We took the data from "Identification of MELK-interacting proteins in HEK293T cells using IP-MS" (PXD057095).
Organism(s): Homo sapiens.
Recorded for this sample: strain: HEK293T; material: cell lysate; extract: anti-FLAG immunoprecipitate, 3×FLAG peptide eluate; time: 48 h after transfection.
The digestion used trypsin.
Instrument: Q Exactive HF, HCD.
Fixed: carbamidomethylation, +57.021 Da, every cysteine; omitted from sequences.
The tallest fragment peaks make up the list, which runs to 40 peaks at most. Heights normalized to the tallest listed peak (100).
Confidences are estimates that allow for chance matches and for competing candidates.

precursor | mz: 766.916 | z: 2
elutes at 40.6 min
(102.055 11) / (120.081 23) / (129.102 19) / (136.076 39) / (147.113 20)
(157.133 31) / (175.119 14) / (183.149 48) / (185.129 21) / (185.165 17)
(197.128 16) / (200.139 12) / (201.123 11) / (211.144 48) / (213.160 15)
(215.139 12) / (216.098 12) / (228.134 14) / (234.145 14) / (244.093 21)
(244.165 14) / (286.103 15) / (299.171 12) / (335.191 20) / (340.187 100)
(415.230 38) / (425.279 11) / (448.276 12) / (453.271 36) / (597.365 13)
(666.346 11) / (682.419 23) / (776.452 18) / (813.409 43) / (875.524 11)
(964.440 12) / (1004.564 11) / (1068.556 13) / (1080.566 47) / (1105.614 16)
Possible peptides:
- PLELPAVPATEPGNK	0.85
Matched intensity: 49% | Bond coverage: 6 of 14 | Protein match: Spindlin interactor and repressor of chromatin-binding protein (SPINDOC, Q9BUA3) | Protein positions: 198-212 | Precursor neutral mass: 1531.817 Da
Annotated peaks: {"imm(E)": 102.055, "y1-18": 129.102, "y1": 147.113, "a2": 183.149, "internal VP": 197.128, "b2": 211.144, "b3": 340.187, "y4": 415.230, "a4": 425.279, "b4": 453.271, "y8": 813.409, "y11": 1080.566}